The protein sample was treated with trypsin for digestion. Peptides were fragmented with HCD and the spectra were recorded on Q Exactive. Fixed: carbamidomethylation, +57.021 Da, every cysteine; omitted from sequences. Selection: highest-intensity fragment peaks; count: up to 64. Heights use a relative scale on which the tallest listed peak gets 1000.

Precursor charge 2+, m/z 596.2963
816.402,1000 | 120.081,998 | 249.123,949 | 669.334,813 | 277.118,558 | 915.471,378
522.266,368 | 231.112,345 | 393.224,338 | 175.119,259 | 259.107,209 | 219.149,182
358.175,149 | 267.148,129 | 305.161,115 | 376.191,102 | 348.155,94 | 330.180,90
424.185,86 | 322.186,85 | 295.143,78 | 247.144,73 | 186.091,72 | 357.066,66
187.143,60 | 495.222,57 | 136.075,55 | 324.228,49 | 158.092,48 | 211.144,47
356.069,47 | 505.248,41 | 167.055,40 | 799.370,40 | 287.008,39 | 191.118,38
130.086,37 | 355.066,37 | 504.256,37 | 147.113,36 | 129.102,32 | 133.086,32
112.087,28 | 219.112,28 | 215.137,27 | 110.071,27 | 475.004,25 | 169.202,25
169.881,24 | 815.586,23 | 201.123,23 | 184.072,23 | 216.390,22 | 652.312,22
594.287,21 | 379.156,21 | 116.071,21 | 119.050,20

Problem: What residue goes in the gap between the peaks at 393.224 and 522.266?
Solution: The residue matching the gap of 129.042 is glutamate (E), residue mass 129.043.

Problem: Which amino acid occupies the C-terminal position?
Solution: Residue: arginine (R).

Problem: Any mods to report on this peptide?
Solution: Negative.

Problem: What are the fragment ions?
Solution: 175.119 = y1+ +R | 322.186 = y2+ +F | 393.224 = y3+ +A | 522.266 = y4+ +E | 669.334 = y5+ +F | 816.402 = y6+ +F | 915.471 = y7+ +V | 277.118 = b2+ +EF | 799.370 = b6+ | 158.092 = y1-NH3+ | 305.161 = y2-NH3+ | 504.256 = y4-H2O+ | 259.107 = b2-H2O+ | 358.175 = b3-H2O+ | 505.248 = b4-H2O+ | 652.312 = b5-H2O+ | 249.123 = a2+ | 191.118 = AF-CO internal | 219.112 = AF internal | 219.149 = FV-CO internal | 247.144 = FV internal | 267.148 = FF-CO internal | 295.143 = FF internal | 348.155 = FEA internal | 424.185 = FFE internal | 495.222 = FFEA internal | 112.087 = R-NH3 immonium | 120.081 = F immonium

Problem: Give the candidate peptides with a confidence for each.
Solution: EFVFFEAFR
Certainty: firm, 99%

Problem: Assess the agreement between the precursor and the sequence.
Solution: Error +1.7 ppm vs. calculated m/z 596.2953.

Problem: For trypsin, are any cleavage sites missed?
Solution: Missed sites: 0.

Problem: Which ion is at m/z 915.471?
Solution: The ion y7+ gives the peak at m/z 915.471; it corresponds to the last 7 residues (VFFEAFR), charge 1+.